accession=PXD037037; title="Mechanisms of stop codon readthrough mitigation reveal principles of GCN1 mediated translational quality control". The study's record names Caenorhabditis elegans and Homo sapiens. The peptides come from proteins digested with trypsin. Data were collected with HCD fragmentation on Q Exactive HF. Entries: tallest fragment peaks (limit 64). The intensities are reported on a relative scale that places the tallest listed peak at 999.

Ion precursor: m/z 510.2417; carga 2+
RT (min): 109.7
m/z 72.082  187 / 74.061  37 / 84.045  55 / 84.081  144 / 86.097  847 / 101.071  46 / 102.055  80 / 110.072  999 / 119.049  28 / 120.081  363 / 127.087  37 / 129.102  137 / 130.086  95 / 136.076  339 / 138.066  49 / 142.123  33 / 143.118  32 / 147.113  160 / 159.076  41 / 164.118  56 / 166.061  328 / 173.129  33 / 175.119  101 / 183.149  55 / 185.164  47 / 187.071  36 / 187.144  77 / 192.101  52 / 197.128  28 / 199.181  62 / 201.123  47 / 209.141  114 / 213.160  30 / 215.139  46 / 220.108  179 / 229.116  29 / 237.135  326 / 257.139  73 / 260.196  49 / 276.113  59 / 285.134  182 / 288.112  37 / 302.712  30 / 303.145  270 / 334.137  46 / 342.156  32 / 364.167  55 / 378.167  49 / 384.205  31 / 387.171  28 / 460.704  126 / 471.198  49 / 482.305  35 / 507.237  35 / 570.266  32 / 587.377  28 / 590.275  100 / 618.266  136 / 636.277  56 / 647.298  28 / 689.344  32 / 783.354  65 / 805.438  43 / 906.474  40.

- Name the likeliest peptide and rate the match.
  VHFEGFHF
Match confidence: high

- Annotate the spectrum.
  110.072 = imm(H), 120.081 = imm(F), 237.135 = b2, 303.145 = y2, 72.082 = imm(V), 285.134 = y2-H2O, 618.266 = y5-H2O, 460.704 = y7²⁺, 209.141 = a2, 102.055 = imm(E), 783.354 = y6, 636.277 = y5, 84.045 = imm(E-H2O), 471.198 = internal HFEG, 334.137 = internal FEG, 507.237 = y4, 570.266 = b5, 342.156 = internal GFH, 384.205 = b3

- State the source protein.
  Galectin (lec-10, G5EBV4, Caenorhabditis elegans), residues 135 to 142.